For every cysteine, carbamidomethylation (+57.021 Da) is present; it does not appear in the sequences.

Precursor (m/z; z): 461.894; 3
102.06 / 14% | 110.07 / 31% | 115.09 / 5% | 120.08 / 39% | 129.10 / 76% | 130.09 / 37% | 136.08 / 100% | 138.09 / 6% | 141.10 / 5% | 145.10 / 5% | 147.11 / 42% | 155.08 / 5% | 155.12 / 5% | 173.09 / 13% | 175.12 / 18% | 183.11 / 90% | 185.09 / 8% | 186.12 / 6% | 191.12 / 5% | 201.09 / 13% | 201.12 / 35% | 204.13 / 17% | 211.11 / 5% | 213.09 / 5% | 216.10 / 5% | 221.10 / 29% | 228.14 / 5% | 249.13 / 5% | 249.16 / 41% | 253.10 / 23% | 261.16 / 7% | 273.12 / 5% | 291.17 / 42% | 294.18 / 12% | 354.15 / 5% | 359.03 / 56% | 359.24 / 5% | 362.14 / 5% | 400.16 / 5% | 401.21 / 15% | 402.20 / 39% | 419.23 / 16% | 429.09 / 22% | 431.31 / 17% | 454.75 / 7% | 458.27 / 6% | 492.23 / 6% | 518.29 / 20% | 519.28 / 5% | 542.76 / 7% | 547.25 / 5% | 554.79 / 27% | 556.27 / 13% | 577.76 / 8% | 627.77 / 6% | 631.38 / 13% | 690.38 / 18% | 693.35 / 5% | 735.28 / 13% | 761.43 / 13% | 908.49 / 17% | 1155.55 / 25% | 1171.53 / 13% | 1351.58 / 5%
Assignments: y1 +K 147.11, y2 +G 204.13, y3 +S 291.17, y4 +Q 419.23, y5 +V 518.29, y6 +L 631.38, y1-H2O 129.10, y1-NH3 130.09, y2-H2O 186.12, y4-H2O 401.21, y4-NH3 402.20, b2-H2O 211.11, a1 102.06, a2 201.12, internal QSG 273.12
Proposed peptide: EVATNSELVQSGK plus a sodium ion in place of a proton (+21.982 Da), site not determined
How sure: high, 90%
Precursor neutral mass: 1382.660 Da

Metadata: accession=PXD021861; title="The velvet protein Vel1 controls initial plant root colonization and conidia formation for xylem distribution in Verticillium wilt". The biological material was derived from Verticillium dahliae JR2. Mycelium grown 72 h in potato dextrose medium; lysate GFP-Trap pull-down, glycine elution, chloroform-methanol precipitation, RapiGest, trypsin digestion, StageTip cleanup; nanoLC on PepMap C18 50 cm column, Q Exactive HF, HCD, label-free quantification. Sample conditions: strain: JR2; material: mycelium; medium: potato dextrose medium; time: 72 h growth; extract: GFP-Trap affinity pull-down. Cleaved with trypsin. Instrument | Q Exactive HF. Where isotope peaks gave a fragment's charge, it was converted to its singly charged m/z.